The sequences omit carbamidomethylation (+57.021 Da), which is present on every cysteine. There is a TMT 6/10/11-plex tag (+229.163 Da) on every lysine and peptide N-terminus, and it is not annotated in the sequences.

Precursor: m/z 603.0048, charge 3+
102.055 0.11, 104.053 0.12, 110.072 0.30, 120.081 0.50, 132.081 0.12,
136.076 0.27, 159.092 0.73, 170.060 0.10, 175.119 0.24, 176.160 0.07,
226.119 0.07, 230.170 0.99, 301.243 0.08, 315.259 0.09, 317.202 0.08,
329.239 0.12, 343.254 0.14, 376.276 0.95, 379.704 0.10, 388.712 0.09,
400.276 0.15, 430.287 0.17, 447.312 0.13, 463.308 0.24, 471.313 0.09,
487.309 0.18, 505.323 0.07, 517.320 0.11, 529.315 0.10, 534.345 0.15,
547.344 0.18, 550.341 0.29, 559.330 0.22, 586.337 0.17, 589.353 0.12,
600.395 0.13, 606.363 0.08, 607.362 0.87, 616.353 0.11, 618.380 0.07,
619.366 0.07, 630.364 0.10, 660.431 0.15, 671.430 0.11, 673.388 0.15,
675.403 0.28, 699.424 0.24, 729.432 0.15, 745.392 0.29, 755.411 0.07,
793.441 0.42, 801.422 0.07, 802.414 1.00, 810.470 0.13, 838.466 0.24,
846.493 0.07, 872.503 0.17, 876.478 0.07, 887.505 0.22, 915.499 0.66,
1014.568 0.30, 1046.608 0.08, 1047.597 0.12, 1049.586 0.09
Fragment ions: y1 +K 376.28, y2 +S 463.31, y3 +S 550.34, y4 +G 607.36, y5 +W 793.44, b1 +S 317.20, b2 +I 430.29, b3 +Q(+0.98) 559.33, b4 +A 630.36, b5 +D 745.39, b6 +G 802.41, b7 +L 915.50, b8 +V 1014.57, y4-H2O 589.35, y5-NH3++ 388.71, a7 887.51, W immonium 159.09, cleaved tag 230.17
Candidate sequences:
1. SIQ(+0.98)ADGLVWGSSK	0.99
Modified residues: deamidation on Q3 | Monoisotopic mass: 1805.9929 Da | Error: -0.2 ppm | Cleavages seen: 12 of 12 | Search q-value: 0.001 | Measured neutral mass: 1805.993 Da | Order not fixed by the main ion series: none

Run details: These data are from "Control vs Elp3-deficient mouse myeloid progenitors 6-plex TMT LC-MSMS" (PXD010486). The specimen is from Mus musculus. FACS-sorted Lin- Sca1- Kit+ cells; RIPA lysis, methanol-chloroform precipitation, TCEP/iodoacetamide, trypsin; TMT 6-plex labelling, offline C18 reversed-phase fractionation into 10 pools; nanoLC C18, Q Exactive Plus, top-20 DDA HCD. The sample: material: bone marrow myeloid progenitor cells (Lineage- Sca1- Kit+); genotypes mixed: control (Elp3 floxed) and Elp3-deficient (Elp3 floxed vav-iCre), 3 each. Digest: trypsin.